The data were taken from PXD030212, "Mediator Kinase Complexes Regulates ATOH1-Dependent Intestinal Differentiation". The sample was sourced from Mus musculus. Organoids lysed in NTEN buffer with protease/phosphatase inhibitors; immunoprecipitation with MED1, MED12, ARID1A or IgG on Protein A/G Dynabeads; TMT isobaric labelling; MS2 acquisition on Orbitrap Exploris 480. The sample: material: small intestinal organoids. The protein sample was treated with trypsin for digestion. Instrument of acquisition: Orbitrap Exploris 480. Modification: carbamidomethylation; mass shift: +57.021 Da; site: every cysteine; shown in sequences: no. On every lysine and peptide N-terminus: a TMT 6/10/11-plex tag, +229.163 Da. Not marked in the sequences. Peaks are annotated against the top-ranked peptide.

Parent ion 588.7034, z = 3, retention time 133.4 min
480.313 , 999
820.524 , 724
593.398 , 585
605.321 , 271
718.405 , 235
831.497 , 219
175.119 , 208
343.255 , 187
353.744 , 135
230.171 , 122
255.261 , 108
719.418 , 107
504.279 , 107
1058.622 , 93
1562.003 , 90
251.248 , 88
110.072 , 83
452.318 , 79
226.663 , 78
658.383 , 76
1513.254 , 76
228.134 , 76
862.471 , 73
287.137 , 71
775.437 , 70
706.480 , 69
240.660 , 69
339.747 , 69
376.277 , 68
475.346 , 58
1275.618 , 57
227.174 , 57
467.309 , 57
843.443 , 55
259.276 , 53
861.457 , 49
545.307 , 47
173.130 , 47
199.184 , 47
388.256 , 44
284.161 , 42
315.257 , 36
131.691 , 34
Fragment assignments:
  175.119 y1
  504.279 y4
  605.321 y5
  718.405 y6
  831.497 y7
  1058.622 y9
  343.255 b1
  480.313 b2
  240.660 b2²⁺
  593.398 b3
  706.480 b4
  353.744 b4²⁺
  820.524 b5
  467.309 b6²⁺
  287.137 y2-NH3
  315.257 a1
  452.318 a2
  227.174 IL internal
  228.134 LN internal
  110.072 immonium H
  230.171 intact tag
Leading candidate: IHILNLLITSLER
Confidence: 99%
Chemical formula: C78[13C]4H143N20[15N]O21; Monoisotopic mass: 1763.0872 Da; Precursor mass error: +0.7 ppm; Share of listed intensity explained: 76%; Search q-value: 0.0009; Precursor neutral mass: 1763.088 Da; Residues whose order the peaks leave open: S10-E12